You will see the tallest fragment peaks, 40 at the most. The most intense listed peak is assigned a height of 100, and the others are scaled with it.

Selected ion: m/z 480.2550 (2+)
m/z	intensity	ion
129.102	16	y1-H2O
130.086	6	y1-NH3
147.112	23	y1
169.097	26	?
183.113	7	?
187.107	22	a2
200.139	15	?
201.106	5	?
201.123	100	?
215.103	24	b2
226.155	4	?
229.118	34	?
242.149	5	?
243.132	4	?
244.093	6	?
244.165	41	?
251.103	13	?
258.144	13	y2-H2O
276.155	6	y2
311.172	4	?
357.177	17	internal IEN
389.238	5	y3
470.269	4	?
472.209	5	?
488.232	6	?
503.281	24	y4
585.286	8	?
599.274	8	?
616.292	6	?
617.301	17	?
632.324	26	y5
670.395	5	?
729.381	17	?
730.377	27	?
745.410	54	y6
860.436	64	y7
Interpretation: VDIENIEK - very strong
PTMs: none
Elemental formula: C41H70N10O16
Share of listed intensity explained: 45%
From protein: SUMO-activating enzyme subunit 1 (SAE1, A0A8P0P1Q8)

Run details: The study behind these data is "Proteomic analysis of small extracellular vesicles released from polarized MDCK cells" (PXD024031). Species: Canis lupus familiaris. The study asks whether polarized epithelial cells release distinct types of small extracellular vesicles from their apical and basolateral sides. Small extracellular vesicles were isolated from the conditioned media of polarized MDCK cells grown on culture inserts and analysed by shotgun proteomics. Sample details: strain: MDCK; material: small extracellular vesicles (100,000 g pellet) from conditioned medium; medium: culture medium without fetal bovine serum. Protease for the digest: trypsin. The instrument used was Q Exactive.